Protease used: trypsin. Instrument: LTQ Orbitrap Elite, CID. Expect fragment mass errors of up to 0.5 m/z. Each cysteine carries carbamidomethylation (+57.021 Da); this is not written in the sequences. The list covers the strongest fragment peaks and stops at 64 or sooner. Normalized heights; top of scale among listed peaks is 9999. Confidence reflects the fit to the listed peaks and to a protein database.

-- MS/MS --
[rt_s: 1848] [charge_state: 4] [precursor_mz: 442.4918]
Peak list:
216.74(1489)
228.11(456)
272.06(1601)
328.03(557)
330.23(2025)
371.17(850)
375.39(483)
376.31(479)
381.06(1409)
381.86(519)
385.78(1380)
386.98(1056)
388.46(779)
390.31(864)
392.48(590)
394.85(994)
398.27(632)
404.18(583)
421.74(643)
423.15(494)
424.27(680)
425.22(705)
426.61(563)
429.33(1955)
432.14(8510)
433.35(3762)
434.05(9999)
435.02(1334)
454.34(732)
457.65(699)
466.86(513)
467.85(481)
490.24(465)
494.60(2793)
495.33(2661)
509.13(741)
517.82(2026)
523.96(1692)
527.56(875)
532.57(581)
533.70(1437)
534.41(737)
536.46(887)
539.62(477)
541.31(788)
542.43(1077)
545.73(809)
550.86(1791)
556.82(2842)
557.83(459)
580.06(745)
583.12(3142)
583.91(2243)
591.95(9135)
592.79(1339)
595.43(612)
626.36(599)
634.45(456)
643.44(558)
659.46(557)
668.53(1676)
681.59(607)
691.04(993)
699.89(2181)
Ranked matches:
1) VVHASDK[Acetyl]TVEVKPGMK (likely)
2) [Acetyl]-VVHASDKTVEVKPGMK (unlikely)
3) VVHASDKTVEVK[Acetyl]PGMK (unlikely)
From protein: Histone acetyltransferase p300 (EP300, Q09472)
Position in protein: 1325-1340
Taxon: Homo sapiens
Measured neutral mass: 1765.938 Da
Peak annotations (best match):
| m/z | ion |
|---|---|
| 432.14 | y4 |
| 216.74 | y4^2 |
| 394.85 | y7^2 |
| 556.82 | y15^3 |
| 390.31 | b7^2 |
| 668.53 | b12^2 |
| 330.23 | y6^2 or y9^3 |